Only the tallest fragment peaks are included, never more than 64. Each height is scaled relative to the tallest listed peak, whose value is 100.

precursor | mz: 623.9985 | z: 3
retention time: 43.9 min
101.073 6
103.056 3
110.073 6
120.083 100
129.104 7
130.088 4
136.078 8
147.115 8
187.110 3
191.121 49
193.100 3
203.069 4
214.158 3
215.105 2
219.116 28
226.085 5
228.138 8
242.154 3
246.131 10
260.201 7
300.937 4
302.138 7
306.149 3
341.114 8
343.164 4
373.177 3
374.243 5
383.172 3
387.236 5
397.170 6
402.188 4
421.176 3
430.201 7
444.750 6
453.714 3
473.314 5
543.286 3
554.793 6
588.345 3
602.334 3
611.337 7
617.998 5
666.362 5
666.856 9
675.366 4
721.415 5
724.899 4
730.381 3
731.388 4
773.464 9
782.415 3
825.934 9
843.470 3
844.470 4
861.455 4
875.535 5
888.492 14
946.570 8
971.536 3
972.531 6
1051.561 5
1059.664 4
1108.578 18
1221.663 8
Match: QNDASASHLATTTQALLK (0.90)
Modified residues: none
Elemental formula: C78H132N24O29
Bonds covered: 6 of 17
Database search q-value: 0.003
Measured neutral mass: 1868.974 Da
What each peak is: 101.073 [a1], 110.073 [imm(H)], 129.104 [y1-H2O], 130.088 [y1-NH3], 147.115 [y1], 226.085 [b2-NH3], 260.201 [y2], 341.114 [b3-NH3], 397.170 [b8-H2O^2], 453.714 [b9-H2O^2], 617.998 [prec-H2O^3], 721.415 [y14^2], 875.535 [y8], 946.570 [y9], 1059.664 [y10]
Probable co-eluting peptide: C[Carbamidomethyl]IQIEIEPSR (2+), giving 402.188 [b3], 730.381 [y6], 843.470 [y7], 971.536 [y8]

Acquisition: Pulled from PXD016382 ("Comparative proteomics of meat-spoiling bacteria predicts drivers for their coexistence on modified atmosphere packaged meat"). Sample details: material: bacterial cells; medium: meat simulation medium; time: exponential growth phase. Digested with trypsin. Instrument: Q Exactive HF-X, HCD.